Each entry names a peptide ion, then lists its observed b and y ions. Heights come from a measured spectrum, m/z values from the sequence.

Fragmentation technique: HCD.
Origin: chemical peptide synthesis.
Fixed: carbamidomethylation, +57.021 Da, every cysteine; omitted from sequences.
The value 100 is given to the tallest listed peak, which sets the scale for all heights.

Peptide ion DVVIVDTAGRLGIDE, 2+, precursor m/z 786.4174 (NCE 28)
148.060 (5) <y1+>
215.103 (51) <b2+>
263.087 (28) <y2+>
314.171 (100) <b3+>
376.171 (3) <y3+>
427.255 (46) <b4+>
433.193 (3) <y4+>
513.783 (4) <b10++>
526.324 (10) <b5+>
546.277 (7) <y5+>
598.835 (1) <b12++>
629.836 (1) <y12++>
641.350 (2) <b6+>
702.378 (6) <y6+>
712.891 (2) <b14++>
742.398 (3) <b7+>
759.400 (33) <y7+>
813.435 (1) <b8+>
830.437 (16) <y8+>
931.484 (19) <y9+>
1026.558 (27) <b10+>
1046.511 (57) <y10+>
1139.642 (9) <b11+>
1145.580 (57) <y11+>
1196.663 (12) <b12+>
1258.664 (24) <y12+>
1309.747 (11) <b13+>
1357.732 (4) <y13+>
1424.774 (1) <b14+>

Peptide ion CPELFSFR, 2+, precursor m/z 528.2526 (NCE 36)
175.119 (27) <y1+>
258.091 (14) <b2+>
278.648 (1) <y4++>
322.187 (11) <y2+>
387.133 (47) <b3+>
409.219 (41) <y3+>
448.237 (21) <y7++>
500.217 (3) <b4+>
556.288 (99) <y4+>
669.372 (93) <y5+>
798.414 (100) <y6+>
895.467 (43) <y7+>

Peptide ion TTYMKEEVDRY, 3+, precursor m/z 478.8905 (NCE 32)
182.081 (98) <y1+>
203.103 (27) <b2+>
338.182 (23) <y2+>
453.209 (27) <y3+>
469.733 (82) <y7++>
535.253 (57) <y8++>
552.278 (30) <y4+>
616.784 (49) <y9++>
667.308 (32) <y10++>
681.320 (60) <y5+>
810.363 (100) <y6+>
938.458 (79) <y7+>
1069.498 (22) <y8+>

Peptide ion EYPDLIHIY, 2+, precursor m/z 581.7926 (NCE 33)
182.081 (12) <y1+>
293.113 (11) <b2+>
295.165 (14) <y2+>
432.224 (50) <y3+>
435.740 (100) <y7++>
517.271 (3) <y8++>
545.308 (9) <y4+>
658.392 (15) <y5+>
773.419 (32) <y6+>
870.472 (55) <y7+>